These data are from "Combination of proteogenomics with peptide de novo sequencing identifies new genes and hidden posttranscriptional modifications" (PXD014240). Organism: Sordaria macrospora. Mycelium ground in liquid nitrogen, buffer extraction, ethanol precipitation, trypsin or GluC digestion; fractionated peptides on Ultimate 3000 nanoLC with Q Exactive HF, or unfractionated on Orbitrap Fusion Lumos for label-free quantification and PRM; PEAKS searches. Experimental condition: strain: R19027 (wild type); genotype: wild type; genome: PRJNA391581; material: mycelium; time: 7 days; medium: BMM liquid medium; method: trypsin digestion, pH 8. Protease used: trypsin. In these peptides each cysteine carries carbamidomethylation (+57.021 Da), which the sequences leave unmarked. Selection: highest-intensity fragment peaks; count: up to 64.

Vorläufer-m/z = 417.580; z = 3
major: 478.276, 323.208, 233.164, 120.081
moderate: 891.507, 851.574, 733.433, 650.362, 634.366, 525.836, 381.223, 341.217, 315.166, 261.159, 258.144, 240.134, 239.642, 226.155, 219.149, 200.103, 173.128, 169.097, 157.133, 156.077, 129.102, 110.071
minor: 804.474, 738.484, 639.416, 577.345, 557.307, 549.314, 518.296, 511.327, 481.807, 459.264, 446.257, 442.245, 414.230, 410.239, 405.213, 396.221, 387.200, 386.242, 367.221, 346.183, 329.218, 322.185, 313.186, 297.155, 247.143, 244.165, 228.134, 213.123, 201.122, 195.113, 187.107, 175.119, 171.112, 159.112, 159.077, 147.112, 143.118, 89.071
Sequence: LFVSAVGVPPKH
Confidence: confident
Modified residues: none; Intensity explained: 72%; Cleavages seen: 9 of 11; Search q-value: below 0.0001; Neutral mass: 1249.718 Da; Specificity: one end was not made by the enzyme
Ion assignments:
110.071	Imm-H
120.081	Imm-F
143.118	AV-CO internal
156.077	y1+
159.077	SA internal
159.112	VS-CO internal
169.097	VS-H2O internal
171.112	AV internal
187.107	VS internal
195.113	PP internal
219.149	FV-CO internal
226.155	PK internal
228.134	AVG internal
233.164	a2+
239.642	y4++
240.134	VSA-H2O internal
247.143	FV internal
258.144	VSA internal
261.159	b2+
315.166	SAVG internal
323.208	PPK internal
367.221	y7++
381.223	y3+
405.213	FVSA internal
446.257	y9++
478.276	y4+
518.296	b5+
577.345	y5+
634.366	y6+
733.433	y7+
804.474	y8+
891.507	y9+